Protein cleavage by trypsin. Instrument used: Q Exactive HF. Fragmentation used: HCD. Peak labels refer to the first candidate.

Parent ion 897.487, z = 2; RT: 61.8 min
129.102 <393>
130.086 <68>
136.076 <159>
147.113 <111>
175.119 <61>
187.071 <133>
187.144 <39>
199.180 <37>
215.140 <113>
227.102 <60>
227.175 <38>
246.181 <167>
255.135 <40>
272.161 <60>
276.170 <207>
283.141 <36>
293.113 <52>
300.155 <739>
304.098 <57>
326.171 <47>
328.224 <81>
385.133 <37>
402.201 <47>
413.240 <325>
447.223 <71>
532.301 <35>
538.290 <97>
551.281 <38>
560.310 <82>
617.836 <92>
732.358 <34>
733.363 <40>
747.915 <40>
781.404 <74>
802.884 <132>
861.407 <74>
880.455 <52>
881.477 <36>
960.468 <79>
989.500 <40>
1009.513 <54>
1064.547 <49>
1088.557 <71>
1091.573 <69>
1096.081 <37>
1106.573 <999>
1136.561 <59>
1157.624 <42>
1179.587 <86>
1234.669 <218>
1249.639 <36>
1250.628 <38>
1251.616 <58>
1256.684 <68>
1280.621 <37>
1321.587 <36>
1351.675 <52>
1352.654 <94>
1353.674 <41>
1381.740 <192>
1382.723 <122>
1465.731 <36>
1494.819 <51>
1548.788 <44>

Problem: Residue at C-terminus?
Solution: Lysine (K)

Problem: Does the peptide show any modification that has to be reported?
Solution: Nope.

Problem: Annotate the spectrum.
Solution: y1 = 147.113; y2 = 246.181; y4 = 538.290; y7 = 781.404; y9 = 1009.513; y10 = 1106.573; y11 = 1234.669; y11^2 = 617.836; y12 = 1381.740; y13 = 1494.819; y13^2 = 747.915; b2 = 187.071; b3 = 300.155; b4 = 413.240; b5 = 560.310; b11 = 1157.624; b12 = 1256.684; b14 = 1548.788; y1-H2O = 129.102; y1-NH3 = 130.086; y10-H2O = 1088.557; a3 = 272.161; internal LL-CO = 199.180; internal PE = 227.102; internal LL = 227.175; internal FK = 276.170; internal YE = 293.113; internal PEV = 326.171; imm Y = 136.076

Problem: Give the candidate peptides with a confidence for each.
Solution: DALLFKPEVGSVYEVK
Match probability: 99%
Runners-up: -